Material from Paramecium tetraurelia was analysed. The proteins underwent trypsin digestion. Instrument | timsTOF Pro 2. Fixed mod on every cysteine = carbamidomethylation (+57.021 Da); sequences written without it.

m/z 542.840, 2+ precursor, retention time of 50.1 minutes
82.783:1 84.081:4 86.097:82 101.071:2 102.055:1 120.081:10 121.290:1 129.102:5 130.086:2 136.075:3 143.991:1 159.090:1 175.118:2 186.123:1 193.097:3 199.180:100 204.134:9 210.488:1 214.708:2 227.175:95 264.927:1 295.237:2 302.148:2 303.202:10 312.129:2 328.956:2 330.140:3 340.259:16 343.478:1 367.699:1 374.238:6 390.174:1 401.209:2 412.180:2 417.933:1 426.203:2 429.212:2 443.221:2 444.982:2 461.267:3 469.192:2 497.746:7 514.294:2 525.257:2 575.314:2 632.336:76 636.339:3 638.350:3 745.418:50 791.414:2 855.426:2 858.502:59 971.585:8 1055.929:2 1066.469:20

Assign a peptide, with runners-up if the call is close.
ILLIGNSAVGK
Confidence in the match: very high
Also possible: n/a

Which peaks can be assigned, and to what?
{"y2+": 204.134, "y3+": 303.202, "y4+": 374.238, "y5+": 461.267, "y6+": 575.314, "y7+": 632.336, "y8+": 745.418, "y9+": 858.502, "y10+": 971.585, "b2+": 227.175, "b3+": 340.259, "y1-H2O+": 129.102, "y1-NH3+": 130.086, "y2-H2O+": 186.123, "a2+": 199.180, "int GNSA": 330.140, "immonium K-NH3": 84.081, "immonium L/I": 86.097}

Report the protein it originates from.
Chromosome undetermined scaffold_121, whole genome shotgun sequence (rab_A10, Q3SDI6), residues 13 to 23; number of other genes with the same peptide: 3.

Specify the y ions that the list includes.
y2, y3, y4, y5, y6, y7, y8, y9 and y10.

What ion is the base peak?
m/z 199.180 is identified as a2+, representing the first 2 residues (IL), charge 1+, minus CO.